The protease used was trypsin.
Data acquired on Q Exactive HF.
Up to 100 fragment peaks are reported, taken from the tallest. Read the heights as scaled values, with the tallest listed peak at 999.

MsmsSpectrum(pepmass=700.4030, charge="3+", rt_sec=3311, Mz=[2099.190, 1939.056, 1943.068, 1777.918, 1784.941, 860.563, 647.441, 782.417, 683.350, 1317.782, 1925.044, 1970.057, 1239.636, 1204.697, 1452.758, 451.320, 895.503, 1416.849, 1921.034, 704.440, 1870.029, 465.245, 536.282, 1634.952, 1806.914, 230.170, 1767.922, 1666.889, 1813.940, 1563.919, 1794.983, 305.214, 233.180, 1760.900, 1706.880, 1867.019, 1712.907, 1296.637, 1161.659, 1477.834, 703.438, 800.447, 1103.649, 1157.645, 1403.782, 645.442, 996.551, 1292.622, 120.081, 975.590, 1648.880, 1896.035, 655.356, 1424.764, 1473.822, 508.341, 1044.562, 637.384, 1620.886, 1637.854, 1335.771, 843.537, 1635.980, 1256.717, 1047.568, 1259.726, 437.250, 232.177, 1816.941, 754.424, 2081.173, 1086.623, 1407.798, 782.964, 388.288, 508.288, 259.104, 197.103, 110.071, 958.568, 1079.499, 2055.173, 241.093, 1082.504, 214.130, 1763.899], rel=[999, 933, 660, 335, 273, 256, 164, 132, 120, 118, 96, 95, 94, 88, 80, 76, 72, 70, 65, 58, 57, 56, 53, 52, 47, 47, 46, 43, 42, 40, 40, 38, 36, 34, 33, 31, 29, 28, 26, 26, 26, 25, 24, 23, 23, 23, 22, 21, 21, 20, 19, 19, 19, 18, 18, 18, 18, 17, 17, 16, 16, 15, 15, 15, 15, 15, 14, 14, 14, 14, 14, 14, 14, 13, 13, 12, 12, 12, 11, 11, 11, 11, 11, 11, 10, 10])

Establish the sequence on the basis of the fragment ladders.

The precursor has m/z 700.4030 and charge 3+, which gives a neutral mass of 2098.187 Da.

Stepping through the y ions from the C-terminus, beginning from water plus a proton (19.018):
y1 451.320: +432.302 = K(+304.21)
y3 647.441: +196.121 = possibly P + V (order not shown)
y5 860.563: +213.122 = possibly G + R, or N + V (order not shown)
y6 975.590: +115.027 = D
y7 1103.649: +128.059 = Q
y8 1204.697: +101.048 = T
y9 1317.782: +113.085 = L/I
y10 1416.849: +99.067 = V
y11 1563.919: +147.070 = F
y12 1634.952: +71.033 = A
Delta (MH+ - last y): 464.24 = C(+57.02) with the terminal +304.21

The b series is read from the N-terminus and starts from a proton (1.007):
b1 465.245: +464.238 = C(+57.02) with the terminal +304.21
b2 536.282: +71.037 = A
b3 683.350: +147.068 = F
b4 782.417: +99.067 = V
b5 895.503: +113.086 = L/I
b6 996.551: +101.048 = T
b8 1239.636: +243.085 = possibly D + Q, or E + N, or G + W (order not shown)
b10 1452.758: +213.122 = possibly G + R, or N + V (order not shown)
b12 1648.880: +196.122 = possibly P + V (order not shown)
From the last b ion to the whole peptide (MH+ - H2O): 432.30 = K(+304.21)

Partial sequence: (tmtpro)-C(cam)AFVLTQD[213.122 Da][196.122 Da]K(tmtpro). Mass does not tell L from I, so L stands for either.

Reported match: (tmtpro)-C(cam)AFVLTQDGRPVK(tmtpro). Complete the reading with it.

Gap 213.122 -> GR (213.123)
Gap 196.122 -> PV (196.121)
Whole peptide: calculated 2098.185 Da, measured 2098.187.

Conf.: 0.99
Assignments: 120.081 immonium F | 305.214 cleaved tag | 437.250 a(1) | 451.320 y(1) | 465.245 b(1) | 508.288 a(2) | 536.282 b(2) | 647.441 y(3) | 655.356 a(3) | 683.350 b(3) | 754.424 a(4) | 782.417 b(4) | 843.537 y(5)-NH3 | 860.563 y(5) | 895.503 b(5) | 958.568 y(6)-NH3 | 975.590 y(6) | 996.551 b(6) | 1086.623 y(7)-NH3 | 1103.649 y(7) | 1204.697 y(8) | 1239.636 b(8) | 1317.782 y(9) | 1416.849 y(10) | 1424.764 a(10) | 1452.758 b(10) | 1563.919 y(11) | 1620.886 a(12) | 1634.952 y(12) | 1648.880 b(12) | 2099.190 p